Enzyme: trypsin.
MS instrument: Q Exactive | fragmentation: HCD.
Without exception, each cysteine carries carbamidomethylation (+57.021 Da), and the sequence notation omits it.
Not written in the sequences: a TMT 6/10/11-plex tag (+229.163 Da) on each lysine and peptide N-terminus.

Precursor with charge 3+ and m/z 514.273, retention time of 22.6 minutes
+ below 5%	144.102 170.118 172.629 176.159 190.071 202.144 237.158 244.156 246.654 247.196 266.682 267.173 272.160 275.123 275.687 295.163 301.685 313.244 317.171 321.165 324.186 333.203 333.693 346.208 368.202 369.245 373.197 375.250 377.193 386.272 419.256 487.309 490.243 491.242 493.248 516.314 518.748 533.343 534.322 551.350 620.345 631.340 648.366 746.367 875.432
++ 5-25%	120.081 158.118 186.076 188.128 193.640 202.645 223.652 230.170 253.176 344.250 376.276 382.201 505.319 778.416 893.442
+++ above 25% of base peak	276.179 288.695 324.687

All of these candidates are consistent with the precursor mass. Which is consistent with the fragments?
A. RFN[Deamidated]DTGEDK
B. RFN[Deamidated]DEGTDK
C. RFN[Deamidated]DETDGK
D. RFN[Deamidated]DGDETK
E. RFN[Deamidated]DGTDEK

RFN[Deamidated]DGTDEK, choice E.

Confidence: 99%
Marked peaks: immonium F 120.08, b1(2+) 193.64, cleaved tag 230.17, y2-H2O(2+) 244.16, b2(2+) 267.17, b3(2+) 324.69, b4-H2O(2+) 373.20, y1 376.28, b4(2+) 382.20, b1 386.27, y2-H2O 487.31, y2 505.32, b2-NH3 516.31, b7(2+) 518.75, b2 533.34, y3 620.35, b3-NH3 631.34, b3 648.37, b4-NH3 746.37, y5 778.42, y6-H2O 875.43, y6 893.44